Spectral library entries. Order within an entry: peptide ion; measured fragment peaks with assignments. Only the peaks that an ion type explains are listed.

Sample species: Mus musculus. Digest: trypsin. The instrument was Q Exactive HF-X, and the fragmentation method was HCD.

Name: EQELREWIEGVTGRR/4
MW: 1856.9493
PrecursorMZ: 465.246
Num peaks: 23
102.056 24 a1+
159.092 61 imm. W
175.120 30 y1+
240.098 42 b2-H2O+
241.081 8 b2-NH3+
245.149 12 y4++
323.193 63 y6++
369.140 12 b3-H2O+
378.709 22 y7-H2O++
387.715 100 y7++
444.256 56 y8++
453.582 47 y11+++
472.259 10 y4-NH3+
489.289 7 y4+
491.278 53 y12+++
534.290 94 y13+++
537.297 20 y9++
576.977 11 y14+++
601.819 11 y10++
757.395 7 y7-NH3+
767.370 14 b6-H2O+
774.420 13 y7+
953.445 7 b7-H2O+
Probability correct: 0.99